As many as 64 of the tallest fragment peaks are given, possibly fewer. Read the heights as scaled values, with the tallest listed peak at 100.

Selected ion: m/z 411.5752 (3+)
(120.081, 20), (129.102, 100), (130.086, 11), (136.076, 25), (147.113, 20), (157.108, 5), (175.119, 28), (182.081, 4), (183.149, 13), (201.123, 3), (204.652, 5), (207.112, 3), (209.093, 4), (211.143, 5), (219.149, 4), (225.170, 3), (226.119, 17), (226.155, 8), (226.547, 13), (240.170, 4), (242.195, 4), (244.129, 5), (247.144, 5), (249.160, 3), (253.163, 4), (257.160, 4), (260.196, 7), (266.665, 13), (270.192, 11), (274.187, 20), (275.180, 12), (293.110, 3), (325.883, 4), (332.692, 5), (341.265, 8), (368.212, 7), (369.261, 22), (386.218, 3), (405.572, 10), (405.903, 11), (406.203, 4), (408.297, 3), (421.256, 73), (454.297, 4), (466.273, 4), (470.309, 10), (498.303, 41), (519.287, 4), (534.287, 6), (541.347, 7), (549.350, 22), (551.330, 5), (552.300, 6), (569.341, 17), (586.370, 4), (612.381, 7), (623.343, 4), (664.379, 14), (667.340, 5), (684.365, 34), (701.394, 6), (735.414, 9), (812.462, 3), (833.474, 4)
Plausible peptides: {"RIVEADKFVR": "almost certain"}
PTMs: none | Elemental formula: C55H93N17O15 | Error: +0.1 ppm | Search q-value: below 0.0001 | Source protein: Lactate dehydrogenase-like oxidoreductase (Ferpe_0663, H9UB98) | Taxon: Fervidobacterium pennivorans
Fragment matches: 120.081 (imm(F)) | 157.108 (y1-H2O) | 175.119 (y1) | 219.149 (int(FV-CO)) | 242.195 (a2) | 244.129 (int(DK)) | 247.144 (int(FV)) | 253.163 (b2-NH3) | 257.160 (y2-NH3) | 266.665 (y4-NH3^2+) | 270.192 (b2) | 274.187 (y2) | 275.180 (y4^2+) | 332.692 (y5^2+) | 341.265 (a3) | 368.212 (y6^2+) | 369.261 (b3) | 405.572 (precursor-H2O^3+) | 405.903 (precursor-NH3^3+) | 421.256 (y3) | 470.309 (a4) | 498.303 (b4) | 541.347 (a5) | 549.350 (y4) | 551.330 (b5-H2O) | 569.341 (b5) | 664.379 (y5) | 667.340 (b6-NH3) | 684.365 (b6) | 735.414 (y6) | 812.462 (b7)

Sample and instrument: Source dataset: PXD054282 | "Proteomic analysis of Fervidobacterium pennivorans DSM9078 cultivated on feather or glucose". The specimen is from Fervidobacterium pennivorans DSM 9078. Recorded for this sample: strain: DSM 9078; genome: CP003260. Digestion of the proteins employed trypsin. Source instrument: Orbitrap Exploris 480.